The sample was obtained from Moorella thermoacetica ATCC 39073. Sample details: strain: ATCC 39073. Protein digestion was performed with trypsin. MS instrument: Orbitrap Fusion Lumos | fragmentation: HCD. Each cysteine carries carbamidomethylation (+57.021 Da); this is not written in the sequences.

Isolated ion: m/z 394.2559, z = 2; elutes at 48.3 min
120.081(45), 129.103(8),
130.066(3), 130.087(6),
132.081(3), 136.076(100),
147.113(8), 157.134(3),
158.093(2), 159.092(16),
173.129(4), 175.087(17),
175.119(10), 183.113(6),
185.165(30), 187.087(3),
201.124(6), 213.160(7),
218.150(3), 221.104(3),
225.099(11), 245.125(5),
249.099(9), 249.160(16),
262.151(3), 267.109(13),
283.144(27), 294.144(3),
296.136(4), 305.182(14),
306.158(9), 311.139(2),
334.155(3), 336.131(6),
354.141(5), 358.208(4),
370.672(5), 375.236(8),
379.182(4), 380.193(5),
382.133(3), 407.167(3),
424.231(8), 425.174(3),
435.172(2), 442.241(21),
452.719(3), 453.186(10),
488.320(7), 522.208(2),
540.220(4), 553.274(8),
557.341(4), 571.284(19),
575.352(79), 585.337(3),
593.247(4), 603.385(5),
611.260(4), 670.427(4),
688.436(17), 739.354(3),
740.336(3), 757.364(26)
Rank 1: VLSLLSR 99%
Modified residues: none | Calculated mass: 786.4963 Da | Bond coverage: 6 of 6 | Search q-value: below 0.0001
Fragment annotation: y1 +R at 175.119, y2 +S at 262.151, y3 +L at 375.236, y4 +L at 488.320, y5 +S at 575.352, y6 +L at 688.436, b2 +VL at 213.160, y1-NH3 at 158.093, y2-NH3 at 245.125, y3-NH3 at 358.208, y5-H2O at 557.341, y6-H2O at 670.427, a2 at 185.165
Likely interfering peptide: IYFWEHSAK [z=3] - y1 at 147.113, y2 at 218.150, y3 at 305.182, y4 at 442.241, y5 at 571.284, y6 at 757.364